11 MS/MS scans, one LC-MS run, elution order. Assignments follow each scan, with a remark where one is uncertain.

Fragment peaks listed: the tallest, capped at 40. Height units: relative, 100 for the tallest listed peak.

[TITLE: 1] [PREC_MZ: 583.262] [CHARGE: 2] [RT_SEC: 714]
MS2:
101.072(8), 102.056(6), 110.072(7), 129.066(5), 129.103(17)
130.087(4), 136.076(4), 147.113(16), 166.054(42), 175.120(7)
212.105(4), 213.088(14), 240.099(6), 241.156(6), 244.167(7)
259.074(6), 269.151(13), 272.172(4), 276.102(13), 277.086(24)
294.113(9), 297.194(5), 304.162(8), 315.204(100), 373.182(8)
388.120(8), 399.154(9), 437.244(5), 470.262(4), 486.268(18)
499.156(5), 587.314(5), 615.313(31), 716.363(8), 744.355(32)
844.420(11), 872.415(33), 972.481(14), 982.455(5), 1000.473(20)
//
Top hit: RSELEEQQM(ox) [99%]
Elemental formula: C45H76N14O20S | Matched intensity: 52% | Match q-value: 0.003 | Neutral mass: 1164.509 Da | Stretches of unproven order: R1-E3
Identified fragments: 166.054 (y1); 294.113 (y2); 373.182 (b3); 486.268 (b4); 615.313 (b5); 744.355 (b6); 872.415 (b7); 1000.473 (b8); 276.102 (y2-H2O); 277.086 (y2-NH3); 982.455 (b8-H2O); 587.314 (a5); 716.363 (a6); 844.420 (a7); 972.481 (a8); 101.072 (immonium Q); 102.056 (immonium E)

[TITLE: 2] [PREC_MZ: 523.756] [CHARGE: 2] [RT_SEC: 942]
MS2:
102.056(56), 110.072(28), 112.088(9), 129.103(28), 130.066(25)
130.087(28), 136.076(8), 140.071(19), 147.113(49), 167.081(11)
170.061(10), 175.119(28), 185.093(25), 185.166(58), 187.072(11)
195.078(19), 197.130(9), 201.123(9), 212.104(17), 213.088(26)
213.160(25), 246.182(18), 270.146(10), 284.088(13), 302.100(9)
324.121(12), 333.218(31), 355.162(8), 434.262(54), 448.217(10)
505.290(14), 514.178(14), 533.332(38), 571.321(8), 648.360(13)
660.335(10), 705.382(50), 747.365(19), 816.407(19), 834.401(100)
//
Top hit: ET(-h2o)EGDVTSVK [55%]; E(-h2o)TEGDVTSVK [30%]; ETE(-h2o)GDVTSVK [5%]
Neutral mass: 1045.497 Da
Identified fragments (best match): 147.113 (y1); 246.182 (y2); 333.218 (y3); 434.262 (y4); 533.332 (y5); 648.360 (y6); 705.382 (y7); 213.088 (b2); 514.178 (b5); 129.103 (y1-H2O); 130.087 (y1-NH3); 816.407 (y8-H2O); 195.078 (b2-H2O); 324.121 (b3-H2O); 102.056 (a1); 185.093 (a2); 187.072 (int EG); 201.123 (int VT); 284.088 (int EGD-H2O); 302.100 (int EGD)

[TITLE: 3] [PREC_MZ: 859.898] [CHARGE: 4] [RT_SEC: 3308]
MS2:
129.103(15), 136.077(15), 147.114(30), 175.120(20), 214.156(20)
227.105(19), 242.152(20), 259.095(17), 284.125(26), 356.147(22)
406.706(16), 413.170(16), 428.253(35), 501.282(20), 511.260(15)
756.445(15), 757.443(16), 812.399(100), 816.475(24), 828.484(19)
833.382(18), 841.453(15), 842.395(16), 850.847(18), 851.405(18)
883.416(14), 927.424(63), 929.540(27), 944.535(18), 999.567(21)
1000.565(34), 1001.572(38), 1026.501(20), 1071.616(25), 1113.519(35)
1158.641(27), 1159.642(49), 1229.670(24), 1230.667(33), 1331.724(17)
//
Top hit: QLSQATAAATNHTTDN(deam)GVGPEEESVDPNQYYK [35%]; QLSQATAAATNHTTDNGVGPEEESVDPNQYYK selected as M+1 [10%]; QLSQATAAATN(deam)HTTDNGVGPEEESVDPNQYYK [10%]; something else [45%]
Neutral mass: 3435.563 Da
Identified fragments (best match): 147.114 (y1); 812.399 (y6); 406.706 (y6^2); 927.424 (y7); 1026.501 (y8); 1113.519 (y9); 242.152 (b2); 842.395 (b17^2); 129.103 (y1-H2O); 511.260 (b5-NH3); 833.382 (b17-H2O^2); 883.416 (b18-NH3^2); 214.156 (a2); 284.125 (int GPE); 356.147 (int PEE); 413.170 (int GPEE); 136.077 (immonium Y)

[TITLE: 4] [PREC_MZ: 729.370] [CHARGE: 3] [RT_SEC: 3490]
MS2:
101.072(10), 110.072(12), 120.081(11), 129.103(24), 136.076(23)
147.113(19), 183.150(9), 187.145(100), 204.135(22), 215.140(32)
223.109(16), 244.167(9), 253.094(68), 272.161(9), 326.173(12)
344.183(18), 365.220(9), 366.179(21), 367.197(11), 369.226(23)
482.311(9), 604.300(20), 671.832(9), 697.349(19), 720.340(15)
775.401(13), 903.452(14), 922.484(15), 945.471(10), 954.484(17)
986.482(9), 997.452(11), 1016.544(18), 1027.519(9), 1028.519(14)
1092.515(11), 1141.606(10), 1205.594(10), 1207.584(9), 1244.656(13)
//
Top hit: TIGVM(diox)TMVHGDNM(ox)GLVLPPR [15%]; TIGVMTM(diox)VHGDNM(ox)GLVLPPR [15%]; TIGVM(diox)TM(ox)VHGDNMGLVLPPR [10%]; something else [60%]
Neutral mass: 2185.088 Da
Identified fragments (best match): 369.226 (y3); 482.311 (y4); 986.482 (y18^2); 215.140 (b2); 272.161 (b3); 954.484 (y18-CH4SO^2); 187.145 (a2); 244.167 (a3); 110.072 (immonium H)

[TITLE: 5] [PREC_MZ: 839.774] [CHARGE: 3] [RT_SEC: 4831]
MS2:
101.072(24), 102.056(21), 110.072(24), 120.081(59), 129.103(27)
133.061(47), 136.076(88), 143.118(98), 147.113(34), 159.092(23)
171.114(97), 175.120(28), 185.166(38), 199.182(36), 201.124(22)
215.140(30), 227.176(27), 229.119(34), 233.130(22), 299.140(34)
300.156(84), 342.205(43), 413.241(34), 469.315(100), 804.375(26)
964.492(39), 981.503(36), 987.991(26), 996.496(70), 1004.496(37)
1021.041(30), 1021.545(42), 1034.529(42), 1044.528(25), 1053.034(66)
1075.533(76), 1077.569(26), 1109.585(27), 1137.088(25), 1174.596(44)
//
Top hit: GIEILTDM(ox)SRPVELSDRETLLN [60%]; something else [40%]
Neutral mass: 2516.300 Da
Identified fragments: 133.061 (y1); 996.496 (y17^2); 1053.034 (y18^2); 1109.585 (y19^2); 171.114 (b2); 300.156 (b3); 413.241 (b4); 229.119 (y2-NH3); 342.205 (y3-NH3); 964.492 (y17-CH4SO^2); 1021.041 (y18-CH4SO^2); 1044.528 (y18-NH3^2); 143.118 (a2); 102.056 (immonium E); 1021.545 (y18-CH4SO^2 M+1)

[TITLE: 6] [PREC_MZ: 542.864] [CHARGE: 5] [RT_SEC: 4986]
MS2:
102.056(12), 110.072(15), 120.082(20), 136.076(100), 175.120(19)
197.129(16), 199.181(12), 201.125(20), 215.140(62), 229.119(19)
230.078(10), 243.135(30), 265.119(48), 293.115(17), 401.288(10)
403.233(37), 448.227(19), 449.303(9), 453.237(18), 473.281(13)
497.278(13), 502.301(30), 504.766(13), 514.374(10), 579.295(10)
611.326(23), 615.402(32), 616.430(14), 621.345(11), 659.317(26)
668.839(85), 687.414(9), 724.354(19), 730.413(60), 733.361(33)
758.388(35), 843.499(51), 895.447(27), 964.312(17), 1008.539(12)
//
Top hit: unknown
Neutral mass: 2709.284 Da

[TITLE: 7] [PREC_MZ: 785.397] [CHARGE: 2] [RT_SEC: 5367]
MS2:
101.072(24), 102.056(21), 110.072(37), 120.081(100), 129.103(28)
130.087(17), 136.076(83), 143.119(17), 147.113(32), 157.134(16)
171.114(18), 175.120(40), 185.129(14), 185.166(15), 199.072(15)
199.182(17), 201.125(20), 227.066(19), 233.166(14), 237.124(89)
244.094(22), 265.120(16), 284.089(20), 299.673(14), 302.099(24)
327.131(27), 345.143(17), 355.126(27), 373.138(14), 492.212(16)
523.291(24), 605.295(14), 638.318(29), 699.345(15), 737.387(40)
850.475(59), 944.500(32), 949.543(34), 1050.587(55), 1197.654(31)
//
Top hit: EN(deam)GAFTVLVDNYVK [95%]
Elemental formula: C71H108N16O24 | Matched intensity: 63% | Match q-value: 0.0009 | Neutral mass: 1568.779 Da | Stretches of unproven order: E1-G3, N11-V13
Identified fragments: 147.113 (y1); 523.291 (y4); 638.318 (y5); 737.387 (y6); 850.475 (y7); 949.543 (y8); 1050.587 (y9); 1197.654 (y10); 302.099 (b3); 373.138 (b4); 129.103 (y1-H2O); 130.087 (y1-NH3); 227.066 (b2-H2O); 284.089 (b3-H2O); 355.126 (b4-H2O); 102.056 (a1); 345.143 (a4); 201.125 (int TV); 244.094 (int N(deam)GA); 492.212 (int VDNY); 120.081 (immonium F); 136.076 (immonium Y)

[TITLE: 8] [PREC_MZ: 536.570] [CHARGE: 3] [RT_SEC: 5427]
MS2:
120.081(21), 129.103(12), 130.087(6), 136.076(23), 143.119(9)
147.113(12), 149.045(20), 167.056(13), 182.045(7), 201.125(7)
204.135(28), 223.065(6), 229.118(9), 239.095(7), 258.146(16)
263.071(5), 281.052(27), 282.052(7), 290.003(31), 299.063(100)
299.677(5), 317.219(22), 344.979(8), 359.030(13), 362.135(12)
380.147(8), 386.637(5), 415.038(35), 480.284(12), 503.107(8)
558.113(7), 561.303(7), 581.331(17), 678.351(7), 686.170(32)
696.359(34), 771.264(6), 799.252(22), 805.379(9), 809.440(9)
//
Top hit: DM(ox)LEAGILDTYLGK with an iron(III) ion in place of three protons (+52.911 Da); the site is not settled [90%]
Neutral mass: 1606.688 Da
Identified fragments: 147.113 (y1); 204.135 (y2); 317.219 (y3); 480.284 (y4); 581.331 (y5); 696.359 (y6); 809.440 (y7); 558.113 (b4); 686.170 (b6); 799.252 (b7); 129.103 (y1-H2O); 130.087 (y1-NH3); 678.351 (y6-H2O); 771.264 (a7); 362.135 (int DTY-H2O); 380.147 (int DTY); 136.076 (immonium Y)

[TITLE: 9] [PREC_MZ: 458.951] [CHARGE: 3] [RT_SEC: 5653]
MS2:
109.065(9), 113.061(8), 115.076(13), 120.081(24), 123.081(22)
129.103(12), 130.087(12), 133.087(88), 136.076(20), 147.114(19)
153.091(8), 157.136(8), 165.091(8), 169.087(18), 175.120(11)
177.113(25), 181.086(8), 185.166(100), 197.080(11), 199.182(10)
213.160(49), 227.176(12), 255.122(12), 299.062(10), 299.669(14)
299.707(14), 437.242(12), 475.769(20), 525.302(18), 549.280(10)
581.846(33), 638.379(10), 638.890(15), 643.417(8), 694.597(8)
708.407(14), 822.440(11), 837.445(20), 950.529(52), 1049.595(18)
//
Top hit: VLLVLELQGLQK with a sodium ion in place of a proton (+21.982 Da) (unlocalised) [90%]
Neutral mass: 1373.831 Da
Identified fragments: 147.114 (y1); 837.445 (y7); 950.529 (y8); 475.769 (y8^2); 1049.595 (y9); 525.302 (y9^2); 581.846 (y10^2); 638.379 (y11^2); 213.160 (b2); 129.103 (y1-H2O); 130.087 (y1-NH3); 185.166 (a2); 199.182 (int LL-CO); 227.176 (int LL)

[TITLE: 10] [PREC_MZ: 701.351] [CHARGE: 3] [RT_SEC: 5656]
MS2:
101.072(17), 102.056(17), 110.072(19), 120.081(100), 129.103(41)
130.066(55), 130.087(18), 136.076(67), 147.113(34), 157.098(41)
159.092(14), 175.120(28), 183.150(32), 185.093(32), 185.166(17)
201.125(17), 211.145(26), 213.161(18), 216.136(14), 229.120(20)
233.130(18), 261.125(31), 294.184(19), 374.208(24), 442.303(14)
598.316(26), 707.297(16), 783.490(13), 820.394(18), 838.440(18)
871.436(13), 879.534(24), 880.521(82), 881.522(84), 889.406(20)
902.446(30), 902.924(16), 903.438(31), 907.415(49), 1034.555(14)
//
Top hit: SPITGNDLSPPVSFNLM(ox)FK with a sodium ion in place of a proton (+21.982 Da) (unlocalised) [40%]; something else [60%]
Neutral mass: 2101.031 Da
Identified fragments: 147.113 (y1); 294.184 (y2); 902.446 (y7); 598.316 (y10^2); 902.924 (y16^2); 185.093 (b2); 707.297 (b7); 820.394 (b8); 907.415 (b9); 129.103 (y1-H2O); 130.087 (y1-NH3); 889.406 (b9-H2O); 157.098 (a2); 120.081 (immonium F)

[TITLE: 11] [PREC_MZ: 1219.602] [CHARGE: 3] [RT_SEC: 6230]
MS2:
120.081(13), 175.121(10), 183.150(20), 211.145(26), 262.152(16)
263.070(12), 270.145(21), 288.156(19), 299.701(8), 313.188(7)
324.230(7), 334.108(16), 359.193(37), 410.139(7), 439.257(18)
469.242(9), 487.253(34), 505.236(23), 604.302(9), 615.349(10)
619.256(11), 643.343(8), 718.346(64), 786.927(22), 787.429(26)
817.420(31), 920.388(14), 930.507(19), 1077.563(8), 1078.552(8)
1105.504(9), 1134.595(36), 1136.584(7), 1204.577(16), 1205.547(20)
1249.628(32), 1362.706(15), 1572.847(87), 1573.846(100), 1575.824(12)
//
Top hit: SSLAQPQMM(diox)VVSDVADM(ox)FVPLLDGFLVNVNESR [45%]; SSLAQPQM(diox)MVVSDVADM(ox)FVPLLDGFLVNVNESR [40%]; something else [15%]
Neutral mass: 3655.784 Da
Identified fragments (best match): 175.121 (y1); 262.152 (y2); 505.236 (y4); 604.302 (y5); 718.346 (y6); 817.420 (y7); 930.507 (y8); 1077.563 (y9); 1134.595 (y10); 1249.628 (y11); 1362.706 (y12); 1572.847 (y14); 786.927 (y14^2); 288.156 (b3); 359.193 (b4); 487.253 (b5); 1105.504 (b10); 1204.577 (b11); 270.145 (b3-H2O); 469.242 (b5-H2O); 183.150 (int PL-CO); 211.145 (int PL); 263.070 (int DM(ox)); 313.188 (int LAQ); 324.230 (int PLL); 334.108 (int ADM(ox)); 410.139 (int DM(ox)F); 439.257 (int PLLD); 619.256 (int PQMM(diox)V); 120.081 (immonium F); 787.429 (y14^2 M+1); 1573.846 (y14 M+1)

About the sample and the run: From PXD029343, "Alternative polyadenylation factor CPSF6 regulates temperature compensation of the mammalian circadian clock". Sample from Homo sapiens. Recorded for this sample: strain: U-2 OS; material: cells. Cleavage enzyme: trypsin. Fragment spectra were generated by HCD and measured on Q Exactive HF.